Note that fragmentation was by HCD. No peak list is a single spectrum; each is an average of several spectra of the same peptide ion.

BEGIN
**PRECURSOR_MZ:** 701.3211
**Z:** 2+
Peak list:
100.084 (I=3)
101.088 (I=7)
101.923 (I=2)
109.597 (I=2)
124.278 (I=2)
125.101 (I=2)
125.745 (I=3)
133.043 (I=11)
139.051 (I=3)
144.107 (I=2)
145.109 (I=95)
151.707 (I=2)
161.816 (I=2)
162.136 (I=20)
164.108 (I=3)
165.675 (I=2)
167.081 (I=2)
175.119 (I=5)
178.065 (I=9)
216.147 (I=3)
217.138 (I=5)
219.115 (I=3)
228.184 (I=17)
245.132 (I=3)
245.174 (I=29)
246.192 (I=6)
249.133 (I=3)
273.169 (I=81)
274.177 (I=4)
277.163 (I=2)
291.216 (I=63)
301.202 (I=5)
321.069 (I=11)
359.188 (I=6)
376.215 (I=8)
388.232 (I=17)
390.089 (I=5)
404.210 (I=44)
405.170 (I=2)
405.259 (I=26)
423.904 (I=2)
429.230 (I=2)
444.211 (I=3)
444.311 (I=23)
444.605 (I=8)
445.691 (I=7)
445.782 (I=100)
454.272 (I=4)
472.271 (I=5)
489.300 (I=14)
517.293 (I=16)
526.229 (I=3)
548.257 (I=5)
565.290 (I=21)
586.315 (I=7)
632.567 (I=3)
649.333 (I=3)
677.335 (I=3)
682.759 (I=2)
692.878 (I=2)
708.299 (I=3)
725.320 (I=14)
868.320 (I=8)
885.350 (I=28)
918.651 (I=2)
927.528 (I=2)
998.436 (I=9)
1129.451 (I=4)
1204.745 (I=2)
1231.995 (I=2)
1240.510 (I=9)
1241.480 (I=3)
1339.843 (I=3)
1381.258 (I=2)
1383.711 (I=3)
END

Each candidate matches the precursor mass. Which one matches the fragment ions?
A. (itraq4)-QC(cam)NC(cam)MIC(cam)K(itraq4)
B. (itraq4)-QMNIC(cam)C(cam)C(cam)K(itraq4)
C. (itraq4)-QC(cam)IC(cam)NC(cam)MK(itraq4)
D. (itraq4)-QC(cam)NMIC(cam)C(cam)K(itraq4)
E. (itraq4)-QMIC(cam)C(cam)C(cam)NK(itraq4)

Answer: E, (itraq4)-QMIC(cam)C(cam)C(cam)NK(itraq4).

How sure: near certain, 99%
Labelled peaks: 133.04 = Imm-C(cam); 145.11 = intact tag; 217.14 = internal MI-CO; 245.13 = internal MI; 245.17 = a1+; 273.17 = b1+; 274.18 = b1+ isotope; 291.22 = y1+; 321.07 = internal C(cam)C(cam); 376.22 = a2+; 388.23 = y2-NH3+; 404.21 = b2+; 405.17 = internal MIC(cam); 405.26 = y2+; 489.30 = a3+; 517.29 = b3+; 548.26 = y3-NH3+; 565.29 = y3+; 708.30 = y4-NH3+; 725.32 = y4+; 868.32 = y5-NH3+; 885.35 = y5+; 998.44 = y6+